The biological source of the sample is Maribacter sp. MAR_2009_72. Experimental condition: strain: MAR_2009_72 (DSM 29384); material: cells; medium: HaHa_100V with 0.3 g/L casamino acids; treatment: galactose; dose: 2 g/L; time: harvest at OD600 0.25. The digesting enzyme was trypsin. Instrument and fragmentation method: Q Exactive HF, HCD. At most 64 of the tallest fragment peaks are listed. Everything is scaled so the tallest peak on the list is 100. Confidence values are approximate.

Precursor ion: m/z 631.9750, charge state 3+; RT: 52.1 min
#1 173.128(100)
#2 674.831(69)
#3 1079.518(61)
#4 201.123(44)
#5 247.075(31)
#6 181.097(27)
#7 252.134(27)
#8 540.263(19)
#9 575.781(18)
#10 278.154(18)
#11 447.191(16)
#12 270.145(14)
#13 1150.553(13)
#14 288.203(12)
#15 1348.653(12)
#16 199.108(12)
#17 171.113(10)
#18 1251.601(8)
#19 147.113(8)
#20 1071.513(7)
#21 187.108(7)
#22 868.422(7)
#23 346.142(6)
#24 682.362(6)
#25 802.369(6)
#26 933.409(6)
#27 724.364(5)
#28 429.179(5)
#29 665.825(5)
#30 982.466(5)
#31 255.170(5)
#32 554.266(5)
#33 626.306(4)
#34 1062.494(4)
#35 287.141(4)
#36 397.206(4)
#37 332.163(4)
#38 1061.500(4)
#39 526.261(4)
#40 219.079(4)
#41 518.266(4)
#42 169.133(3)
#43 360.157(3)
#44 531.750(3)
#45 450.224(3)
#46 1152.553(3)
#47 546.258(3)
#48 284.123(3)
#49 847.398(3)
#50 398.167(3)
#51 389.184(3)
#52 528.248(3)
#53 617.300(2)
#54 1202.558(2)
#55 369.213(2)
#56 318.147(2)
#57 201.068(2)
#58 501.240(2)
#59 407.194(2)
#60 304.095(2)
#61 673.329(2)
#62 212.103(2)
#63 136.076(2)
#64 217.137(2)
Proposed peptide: SLMDVPTAPNGEKFEMK, confident
Modifications: none
Precursor mass error: +1.0 ppm
Explained intensity: 88%
Bond coverage: 14 of 16
Measured neutral mass: 1892.903 Da
Residues whose order the peaks leave open: S1-L2, G11-E12
Annotated peaks:
147.113 → y(1)
278.154 → y(2)
407.194 → y(3)
554.266 → y(4)
682.362 → y(5)
868.422 → y(7)
982.466 → y(8)
1079.518 → y(9)
540.263 → y(9)^2+
1150.553 → y(10)
575.781 → y(10)^2+
1251.601 → y(11)
626.306 → y(11)^2+
1348.653 → y(12)
674.831 → y(12)^2+
724.364 → y(13)^2+
847.398 → y(15)^2+
201.123 → b(2)
332.163 → b(3)
447.191 → b(4)
546.258 → b(5)
389.184 → y(3)-H2O
1061.500 → y(9)-H2O
1062.494 → y(9)-NH3
531.750 → y(9)-NH3^2+
617.300 → y(11)-H2O^2+
665.825 → y(12)-H2O^2+
429.179 → b(4)-H2O
528.248 → b(5)-H2O
173.128 → a(2)
518.266 → a(5)
171.113 → internal PT-CO
181.097 → internal PT-H2O
199.108 → internal PT
212.103 → internal PN
219.079 → internal MD-CO
247.075 → internal MD
252.134 → internal PTA-H2O
270.145 → internal PTA
346.142 → internal MDV
360.157 → internal LMD
369.213 → internal VPTA
398.167 → internal PNGE
526.261 → internal PNGEK
673.329 → internal PNGEKF